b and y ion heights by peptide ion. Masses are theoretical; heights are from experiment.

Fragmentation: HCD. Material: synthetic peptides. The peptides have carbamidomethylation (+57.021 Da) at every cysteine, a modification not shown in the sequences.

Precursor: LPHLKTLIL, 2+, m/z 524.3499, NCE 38
• 132.102|100 = y1
• 211.144|58 = b2
• 245.186|69 = y2
• 345.719|27 = b6²⁺
• 348.203|86 = b3
• 402.261|29 = b7²⁺
• 419.281|49 = y7²⁺
• 461.287|36 = b4
• 467.808|24 = y8²⁺
• 587.413|35 = y5
• 589.382|33 = b5
• 690.430|84 = b6
• 700.497|22 = y6
• 803.514|67 = b7
• 837.556|24 = y7
• 916.598|8 = b8

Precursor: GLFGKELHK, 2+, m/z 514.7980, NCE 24
• 147.113|32 = y1
• 171.113|14 = b2
• 284.172|11 = y2
• 318.181|7 = b3
• 356.211|4 = y6²⁺
• 375.203|3 = b4
• 397.256|12 = y3
• 429.745|100 = y7²⁺
• 441.745|22 = b8²⁺
• 486.287|8 = y8²⁺
• 503.298|4 = b5
• 526.298|12 = y4
• 632.340|10 = b6
• 654.393|9 = y5
• 711.415|48 = y6
• 745.424|17 = b7
• 858.483|43 = y7
• 882.483|43 = b8

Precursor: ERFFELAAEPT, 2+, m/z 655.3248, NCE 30
• 120.066|7 = y1
• 217.118|100 = y2
• 346.161|1 = y3
• 411.711|1 = b6²⁺
• 447.229|3 = b7²⁺
• 482.748|1 = b8²⁺
• 709.330|5 = b5
• 822.414|7 = b6
• 893.452|12 = b7
• 964.489|17 = b8
• 1093.531|62 = b9

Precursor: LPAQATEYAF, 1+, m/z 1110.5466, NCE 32
• 211.144|35 = b2
• 237.123|5 = y2
• 282.181|30 = b3
• 400.187|7 = y3
• 410.240|100 = b4
• 481.277|84 = b5
• 582.325|30 = b6
• 711.367|84 = b7
• 874.430|35 = b8
• 945.468|21 = b9
• 997.463|12 = y9

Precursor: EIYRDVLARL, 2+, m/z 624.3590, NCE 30
• 132.102|51 = y1
• 243.134|22 = b2
• 359.240|16 = y3
• 472.324|16 = y4
• 503.296|20 = y8²⁺
• 558.812|100 = b9²⁺
• 559.838|70 = y9²⁺
• 571.393|45 = y5
• 677.325|40 = b5
• 686.420|26 = y6
• 776.394|15 = b6
• 889.478|28 = b7
• 960.515|28 = b8

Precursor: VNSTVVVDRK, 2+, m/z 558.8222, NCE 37
• 147.113|6 = y1
• 214.119|52 = b2
• 301.151|11 = b3
• 303.214|40 = y2
• 308.692|3 = y5²⁺
• 358.227|4 = y6²⁺
• 402.198|5 = b4
• 408.751|3 = y7²⁺
• 418.241|13 = y3
• 452.267|7 = y8²⁺
• 501.267|5 = b5
• 509.288|6 = y9²⁺
• 517.309|46 = y4
• 600.335|3 = b6
• 616.378|100 = y5
• 699.404|1 = b7
• 715.446|61 = y6
• 816.494|34 = y7
• 903.526|64 = y8
• 1017.569|17 = y9

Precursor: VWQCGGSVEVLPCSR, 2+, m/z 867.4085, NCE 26
• 175.119|1 = y1
• 286.155|20 = b2
• 414.214|12 = b3
• 422.182|1 = y3
• 519.234|100 = y4
• 574.244|5 = b4
• 631.266|1 = b5
• 632.318|36 = y5
• 688.287|1 = b6
• 724.835|17 = y13²⁺
• 731.387|15 = y6
• 775.319|5 = b7
• 817.874|7 = y14²⁺
• 860.429|24 = y7
• 874.388|5 = b8
• 959.498|12 = y8
• 1003.430|7 = b9
• 1046.530|8 = y9
• 1102.499|9 = b10
• 1103.551|9 = y10
• 1160.573|27 = y11
• 1215.583|11 = b11
• 1320.604|32 = y12
• 1448.662|8 = y13

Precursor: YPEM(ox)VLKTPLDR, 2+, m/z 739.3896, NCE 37
• 175.119|97 = y1
• 261.123|26 = b2
• 290.146|3 = y2
• 390.166|24 = b3
• 500.283|70 = y4
• 537.201|16 = b4
• 544.810|9 = y9²⁺
• 601.330|64 = y5
• 636.270|4 = b5
• 657.858|29 = y11²⁺
• 729.425|89 = y6
• 842.509|100 = y7
• 941.578|56 = y8
• 1088.613|6 = y9
• 1217.656|7 = y10

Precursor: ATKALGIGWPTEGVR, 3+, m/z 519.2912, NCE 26
• 173.092|2 = b2
• 175.119|1 = y1
• 329.680|65 = y6²⁺
• 331.209|4 = y3
• 372.224|2 = b4
• 422.719|3 = y7²⁺
• 449.761|4 = b9²⁺
• 460.251|7 = y4
• 485.308|4 = b5
• 542.330|5 = b6
• 561.299|14 = y5
• 655.414|8 = b7
• 658.352|100 = y6
• 712.435|27 = b8
• 844.431|2 = y7
• 898.515|12 = b9
• 901.453|3 = y8

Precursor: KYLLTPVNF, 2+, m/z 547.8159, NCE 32
• 166.086|97 = y1
• 280.129|92 = y2
• 292.166|7 = b2
• 310.194|3 = b5²⁺
• 358.721|4 = b6²⁺
• 379.198|4 = y3
• 405.250|22 = b3
• 476.250|44 = y4
• 518.334|38 = b4
• 577.298|17 = y5
• 619.381|100 = b5
• 716.434|9 = b6
• 815.503|44 = b7
• 929.545|16 = b8